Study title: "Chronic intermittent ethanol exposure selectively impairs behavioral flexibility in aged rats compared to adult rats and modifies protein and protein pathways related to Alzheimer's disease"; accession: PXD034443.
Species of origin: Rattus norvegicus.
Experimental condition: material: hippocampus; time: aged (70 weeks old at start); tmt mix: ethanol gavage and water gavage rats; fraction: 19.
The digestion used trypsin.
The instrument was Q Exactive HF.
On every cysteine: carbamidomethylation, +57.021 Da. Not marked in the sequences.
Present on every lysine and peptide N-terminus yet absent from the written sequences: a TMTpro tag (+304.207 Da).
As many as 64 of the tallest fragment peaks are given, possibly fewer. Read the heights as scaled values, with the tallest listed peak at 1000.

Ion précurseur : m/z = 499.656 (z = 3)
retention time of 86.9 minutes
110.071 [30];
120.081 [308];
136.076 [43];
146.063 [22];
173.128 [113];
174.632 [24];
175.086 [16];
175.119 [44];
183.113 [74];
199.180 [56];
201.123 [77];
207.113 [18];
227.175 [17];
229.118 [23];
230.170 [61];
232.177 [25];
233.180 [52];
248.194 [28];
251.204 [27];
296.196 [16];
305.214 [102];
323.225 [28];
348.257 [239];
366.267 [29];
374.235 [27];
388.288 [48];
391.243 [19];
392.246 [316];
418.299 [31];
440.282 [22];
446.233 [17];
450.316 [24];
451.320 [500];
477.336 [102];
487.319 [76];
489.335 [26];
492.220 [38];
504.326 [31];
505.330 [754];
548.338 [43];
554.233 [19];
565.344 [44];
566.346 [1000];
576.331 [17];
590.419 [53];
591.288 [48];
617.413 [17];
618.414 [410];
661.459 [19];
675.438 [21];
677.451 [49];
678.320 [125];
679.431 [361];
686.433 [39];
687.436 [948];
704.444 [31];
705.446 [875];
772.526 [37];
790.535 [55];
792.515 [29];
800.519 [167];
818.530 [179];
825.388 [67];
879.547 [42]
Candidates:
#1 SIISLLDK [99%]
PTMs: only the fixed ones
Chemical formula: C56[13C]14H123N11[15N]4O19
Cleavages seen: 7 of 7
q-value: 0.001
Neutral mass: 1495.946 Da
Stretches of unproven order: none
Peaks accounted for: 173.13 is internal IS-CO; 183.11 is internal IS-H2O; 199.18 is internal II-CO; 201.12 is internal IS; 227.18 is internal II; 229.12 is internal LD; 305.21 is cleaved tag; 392.25 is b1; 451.32 is y1; 477.34 is a2; 487.32 is b2-H2O; 505.33 is b2; 548.34 is y2-H2O; 566.35 is y2; 590.42 is a3; 618.41 is b3; 677.45 is a4; 679.43 is y3; 687.44 is b4-H2O; 705.45 is b4; 790.54 is a5; 792.52 is y4; 800.52 is b5-H2O; 818.53 is b5; 879.55 is y5